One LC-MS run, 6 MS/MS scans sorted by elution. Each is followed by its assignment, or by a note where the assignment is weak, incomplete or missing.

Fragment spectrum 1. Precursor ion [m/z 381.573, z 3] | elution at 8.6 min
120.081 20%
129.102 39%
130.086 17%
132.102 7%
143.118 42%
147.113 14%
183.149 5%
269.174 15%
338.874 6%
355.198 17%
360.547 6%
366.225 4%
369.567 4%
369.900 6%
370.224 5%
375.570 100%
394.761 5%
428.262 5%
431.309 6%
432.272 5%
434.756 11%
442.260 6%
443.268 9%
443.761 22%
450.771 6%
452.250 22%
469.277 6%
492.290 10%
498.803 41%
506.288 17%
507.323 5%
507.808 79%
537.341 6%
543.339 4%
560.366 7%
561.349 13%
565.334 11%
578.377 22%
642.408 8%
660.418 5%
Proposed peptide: KEPPIFRKK - near certain, 99%
Elemental formula: C54H91N15O12
Calculated monoisotopic mass: 1141.6972 Da
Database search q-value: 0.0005
Peak assignments: 147.113: y1 | 431.309: y3 | 578.377: y4 | 394.761: y6++ | 507.808: y8++ | 338.874: y8+++ | 355.198: b3 | 452.250: b4 | 565.334: b5 | 434.756: b7++ | 498.803: b8++ | 129.102: y1-H2O | 130.086: y1-NH3 | 560.366: y4-H2O | 561.349: y4-NH3 | 537.341: a5 | 375.570: precursor-H2O+++ | 432.272: FRK internal | 642.408: PIFRK internal | 120.081: Imm-F

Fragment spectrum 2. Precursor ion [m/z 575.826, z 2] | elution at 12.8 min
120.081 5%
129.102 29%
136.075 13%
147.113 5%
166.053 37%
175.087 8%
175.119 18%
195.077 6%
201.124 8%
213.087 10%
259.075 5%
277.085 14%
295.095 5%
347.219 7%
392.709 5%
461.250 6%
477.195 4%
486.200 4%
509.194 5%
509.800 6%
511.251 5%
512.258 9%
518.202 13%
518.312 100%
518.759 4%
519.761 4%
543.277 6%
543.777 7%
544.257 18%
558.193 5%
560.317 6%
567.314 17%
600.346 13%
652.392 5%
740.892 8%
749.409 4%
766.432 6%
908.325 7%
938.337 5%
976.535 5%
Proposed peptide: DIRNHIVQR - near certain, 99%
Elemental formula: C48H83N19O14
Calculated monoisotopic mass: 1149.6367 Da
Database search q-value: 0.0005
Peak assignments: 175.119: y1 | 652.392: y5 | 766.432: y6 | 518.312: y8++ | 749.409: b6 | 976.535: b8 | 509.800: y8-NH3++ | 201.124: a2 | 567.314: precursor-NH3++

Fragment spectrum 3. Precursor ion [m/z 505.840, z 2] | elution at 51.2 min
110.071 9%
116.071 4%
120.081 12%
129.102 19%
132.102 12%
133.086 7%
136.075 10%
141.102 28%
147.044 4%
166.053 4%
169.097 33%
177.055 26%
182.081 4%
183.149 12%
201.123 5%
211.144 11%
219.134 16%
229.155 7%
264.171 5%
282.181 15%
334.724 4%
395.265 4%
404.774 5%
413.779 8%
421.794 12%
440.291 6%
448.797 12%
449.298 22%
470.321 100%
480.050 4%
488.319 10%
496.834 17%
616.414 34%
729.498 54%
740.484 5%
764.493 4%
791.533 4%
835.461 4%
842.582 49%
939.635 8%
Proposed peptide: APLLKRLSL - near certain, 99%
Elemental formula: C47H87N13O11
Calculated monoisotopic mass: 1009.6648 Da
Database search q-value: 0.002
Peak assignments: 132.102: y1 | 219.134: y2 | 488.319: y4 | 616.414: y5 | 729.498: y6 | 842.582: y7 | 421.794: y7++ | 939.635: y8 | 470.321: y8++ | 169.097: b2 | 282.181: b3 | 395.265: b4 | 440.291: b8++ | 201.123: y2-H2O | 264.171: b3-H2O | 141.102: a2 | 496.834: precursor-H2O++ | 183.149: PL-CO internal | 211.144: PL internal

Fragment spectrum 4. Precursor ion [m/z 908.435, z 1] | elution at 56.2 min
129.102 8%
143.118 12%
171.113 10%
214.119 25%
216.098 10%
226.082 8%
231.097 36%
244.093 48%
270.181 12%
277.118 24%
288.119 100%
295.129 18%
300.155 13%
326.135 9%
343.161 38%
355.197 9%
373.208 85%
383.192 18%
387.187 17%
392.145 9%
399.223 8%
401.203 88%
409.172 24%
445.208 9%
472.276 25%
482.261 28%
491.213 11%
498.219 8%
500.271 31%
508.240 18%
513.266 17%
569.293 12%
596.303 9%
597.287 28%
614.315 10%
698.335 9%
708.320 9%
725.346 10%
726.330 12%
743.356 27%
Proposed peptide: TEGIVNEF - near certain, 99%
Elemental formula: C40H61N9O15
Calculated monoisotopic mass: 907.4287 Da
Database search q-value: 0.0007
Peak assignments: 295.129: y2 | 409.172: y3 | 508.240: y4 | 231.097: b2 | 288.119: b3 | 401.203: b4 | 500.271: b5 | 614.315: b6 | 743.356: b7 | 277.118: y2-H2O | 491.213: y4-NH3 | 383.192: b4-H2O | 482.261: b5-H2O | 596.303: b6-H2O | 597.287: b6-NH3 | 725.346: b7-H2O | 726.330: b7-NH3 | 373.208: a4 | 472.276: a5 | 143.118: GI-CO internal | 171.113: GI internal | 214.119: VN internal | 216.098: NE-CO internal | 226.082: NE-H2O internal | 244.093: NE internal | 270.181: GIV internal | 300.155: EGI internal | 343.161: VNE internal | 399.223: EGIV internal

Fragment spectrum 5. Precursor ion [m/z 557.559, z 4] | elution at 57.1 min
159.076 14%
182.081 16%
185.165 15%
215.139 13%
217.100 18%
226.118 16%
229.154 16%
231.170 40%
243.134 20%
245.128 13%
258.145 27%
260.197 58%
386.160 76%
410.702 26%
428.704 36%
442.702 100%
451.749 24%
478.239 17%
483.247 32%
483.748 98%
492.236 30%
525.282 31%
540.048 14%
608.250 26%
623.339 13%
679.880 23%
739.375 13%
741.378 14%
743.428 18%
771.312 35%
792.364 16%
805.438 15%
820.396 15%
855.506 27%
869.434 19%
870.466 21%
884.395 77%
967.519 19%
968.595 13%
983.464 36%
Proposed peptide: APKDDKTIIEEQATKIADLK - toss-up, 60%
Peak assignments: 260.197: y2 | 623.339: y11++ | 679.880: y12++ | 739.375: b7-NH3

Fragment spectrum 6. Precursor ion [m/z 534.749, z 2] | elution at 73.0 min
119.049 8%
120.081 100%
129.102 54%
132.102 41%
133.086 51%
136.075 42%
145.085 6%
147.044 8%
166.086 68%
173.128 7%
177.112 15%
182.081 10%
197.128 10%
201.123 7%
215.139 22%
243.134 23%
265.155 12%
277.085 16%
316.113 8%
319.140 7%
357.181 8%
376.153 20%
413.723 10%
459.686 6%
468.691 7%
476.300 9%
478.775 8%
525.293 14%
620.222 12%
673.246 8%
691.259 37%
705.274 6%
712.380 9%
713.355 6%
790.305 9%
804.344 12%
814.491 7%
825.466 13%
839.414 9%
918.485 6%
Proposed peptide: M[Oxidation]EVDEALVF - near certain, 99%
Elemental formula: C47H73N9O17S
Calculated monoisotopic mass: 1067.4845 Da
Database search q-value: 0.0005
Peak assignments: 166.086: y1 | 265.155: y2 | 277.085: b2 | 376.153: b3 | 620.222: b5 | 691.259: b6 | 804.344: b7 | 673.246: b6-H2O | 839.414: b8-CH4SO | 316.113: DEA internal | 120.081: Imm-F

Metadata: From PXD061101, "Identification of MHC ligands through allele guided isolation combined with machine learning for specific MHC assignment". The sample material stems from Homo sapiens. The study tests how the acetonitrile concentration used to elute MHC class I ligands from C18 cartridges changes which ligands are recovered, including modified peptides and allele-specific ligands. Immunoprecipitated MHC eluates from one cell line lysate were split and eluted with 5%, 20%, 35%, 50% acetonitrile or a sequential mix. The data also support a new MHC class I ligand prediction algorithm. Sample conditions: strain: LP-1; material: cell line MHC class I immunopeptides; extract: 35% acetonitrile C18 elution. The peptides under study were measured in the absence of a protease digestion step. Mass spectrometer Q Exactive, fragmentation HCD.